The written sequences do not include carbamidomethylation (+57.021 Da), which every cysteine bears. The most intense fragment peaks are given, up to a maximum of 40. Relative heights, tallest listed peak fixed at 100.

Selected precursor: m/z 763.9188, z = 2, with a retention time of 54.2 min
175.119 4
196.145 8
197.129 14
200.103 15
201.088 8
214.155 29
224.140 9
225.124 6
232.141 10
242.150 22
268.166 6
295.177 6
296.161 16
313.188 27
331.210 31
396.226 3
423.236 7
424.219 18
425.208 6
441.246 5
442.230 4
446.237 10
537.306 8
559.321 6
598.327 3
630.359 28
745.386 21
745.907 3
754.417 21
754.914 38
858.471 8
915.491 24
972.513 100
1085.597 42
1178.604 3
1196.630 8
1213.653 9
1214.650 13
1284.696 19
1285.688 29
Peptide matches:
- QLAQLGGLDALDVGR via the M+1 peak [90%]
Mods: none
Elemental formula: C65H112N20O22
Theoretical neutral mass: 1524.8260 Da
Explained intensity: 87%
Bonds covered: 13 of 14
Protein: ADP-ribosylhydrolase ARH1 (ADPRH, P54922)
Protein's organism: Homo sapiens
Precursor neutral mass: 1525.823 Da (M+1 peak)
Residues the ladder does not order: Q1-L2
Fragment ions:
mz,ion
175.119,y1+
200.103,int. AQ
214.155,a2+
224.140,b2-H2O+
225.124,b2-NH3+
232.141,y2+
242.150,b2+
295.177,b3-H2O+
296.161,b3-NH3+
313.188,b3+
331.210,y3+
423.236,b4-H2O+
424.219,b4-NH3+
441.246,b4+
446.237,y4+
537.306,b5-NH3+
559.321,y5+
598.327,y12-H2O++
630.359,y6+
745.386,y7+
754.417,precursor-H2O++
754.914,precursor-NH3++
858.471,y8+
915.491,y9+
972.513,y10+
1085.597,y11+
1178.604,b12-NH3+
1196.630,y12-NH3+
1213.653,y12+
1214.650,y12+ M+1
1284.696,y13+

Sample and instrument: Source organism: Homo sapiens. Enzymatic digestion was performed using trypsin. Dissociation method: HCD.